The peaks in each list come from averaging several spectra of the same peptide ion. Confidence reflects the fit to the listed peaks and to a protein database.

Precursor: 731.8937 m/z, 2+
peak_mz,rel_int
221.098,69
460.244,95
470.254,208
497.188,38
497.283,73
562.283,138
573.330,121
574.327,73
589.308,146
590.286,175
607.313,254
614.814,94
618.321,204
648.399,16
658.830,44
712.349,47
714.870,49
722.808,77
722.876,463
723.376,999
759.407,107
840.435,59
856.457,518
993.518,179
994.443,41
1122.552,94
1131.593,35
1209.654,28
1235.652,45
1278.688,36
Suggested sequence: QVLEHPWLQNAK (almost certain, 99%)
Theoretical neutral mass: 1461.7728 Da
Share of listed intensity explained: 85%
Cleavages seen: 9 of 11
Order not fixed by the main ion series: Q1-V2, N10-A11
Annotated peaks: {"y4+": 460.244, "b4+": 470.254, "y5+": 573.330, "y5+ M+1": 574.327, "b5-H2O+": 589.308, "b5-NH3+": 590.286, "b5+": 607.313, "b10-NH3++": 614.814, "y10++": 618.321, "b11++": 658.830, "prec-H2O++": 722.876, "prec-NH3++": 723.376, "y6+": 759.407, "y7+": 856.457, "y8+": 993.518, "y9+": 1122.552, "b9+": 1131.593, "y10+": 1235.652}

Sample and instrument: The origin of the sample is Zea mays. Peptides were fragmented with CID.